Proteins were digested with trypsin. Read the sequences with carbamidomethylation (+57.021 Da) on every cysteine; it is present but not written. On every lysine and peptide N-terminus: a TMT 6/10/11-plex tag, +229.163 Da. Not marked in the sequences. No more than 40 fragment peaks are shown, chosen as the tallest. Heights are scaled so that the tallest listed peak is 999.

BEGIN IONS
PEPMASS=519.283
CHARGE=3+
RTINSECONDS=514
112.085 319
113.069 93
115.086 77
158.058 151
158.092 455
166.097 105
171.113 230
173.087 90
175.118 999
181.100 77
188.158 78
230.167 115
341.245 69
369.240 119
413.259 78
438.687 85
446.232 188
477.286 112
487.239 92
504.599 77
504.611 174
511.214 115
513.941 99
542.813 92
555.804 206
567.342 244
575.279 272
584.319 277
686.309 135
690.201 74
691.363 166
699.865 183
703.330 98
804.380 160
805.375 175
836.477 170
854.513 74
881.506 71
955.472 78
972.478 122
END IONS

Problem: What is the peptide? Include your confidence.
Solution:
1) RPTPATQEGVDR - 0.99

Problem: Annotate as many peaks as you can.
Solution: immonium R-NH3 (112.085) | y_1-NH3+ (158.092) | y_1+ (175.118) | cleaved tag (230.167) | y_4+ (446.232) | b_8++ (555.804) | b_3-NH3+ (567.342) | y_5+ (575.279) | b_9++ (584.319) | y_6-NH3+ (686.309) | b_11++ (691.363) | y_6+ (703.330) | y_7+ (804.380) | b_6-NH3+ (836.477) | y_9+ (972.478)

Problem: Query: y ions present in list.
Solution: y1, y4, y5, y6, y7 and y9.